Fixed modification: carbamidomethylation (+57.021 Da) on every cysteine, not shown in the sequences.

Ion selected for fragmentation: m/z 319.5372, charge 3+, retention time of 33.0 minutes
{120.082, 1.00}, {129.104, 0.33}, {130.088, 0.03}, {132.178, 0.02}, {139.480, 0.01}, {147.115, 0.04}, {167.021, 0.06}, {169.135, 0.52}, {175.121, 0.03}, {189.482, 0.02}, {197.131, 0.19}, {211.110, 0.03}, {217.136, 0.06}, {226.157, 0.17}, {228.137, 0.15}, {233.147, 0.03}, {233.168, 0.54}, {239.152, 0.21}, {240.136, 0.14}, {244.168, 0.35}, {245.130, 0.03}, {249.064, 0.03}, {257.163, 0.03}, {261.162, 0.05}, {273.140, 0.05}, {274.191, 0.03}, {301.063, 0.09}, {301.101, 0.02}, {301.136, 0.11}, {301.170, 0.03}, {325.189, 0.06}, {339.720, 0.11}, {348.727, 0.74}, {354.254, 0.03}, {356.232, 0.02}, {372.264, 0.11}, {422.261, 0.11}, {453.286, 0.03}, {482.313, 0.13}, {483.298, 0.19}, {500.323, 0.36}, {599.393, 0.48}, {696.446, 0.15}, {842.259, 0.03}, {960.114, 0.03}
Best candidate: LFPVQKPK (very high, 99%)
PTMs: none | Calculated monoisotopic mass: 955.5855 Da | Precursor error: +4.5 ppm | From protein: Proline-rich acidic protein 1 (PRAP1, Q96NZ9) | Location: 62-69 | Stretches of unproven order: none
Interpreted peaks: 120.082 [F immonium]; 129.104 [y1-18]; 130.088 [y1-17]; 147.115 [y1]; 169.135 [PV-28 internal]; 197.131 [PV internal]; 217.136 [FP-28 internal]; 226.157 [y2-18]; 228.137 [VQ internal]; 233.168 [a2]; 244.168 [y2]; 245.130 [FP internal]; 257.163 [QK internal]; 261.162 [b2]; 325.189 [PVQ internal]; 348.727 [y6^2+]; 354.254 [y3-18]; 356.232 [VQK internal]; 372.264 [y3]; 422.261 [y7^2+]; 453.286 [PVQK internal]; 482.313 [y4-18]; 483.298 [y4-17]; 500.323 [y4]; 599.393 [y5]; 696.446 [y6]

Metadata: The sample was prepared from Homo sapiens. Which fragmentation method? HCD.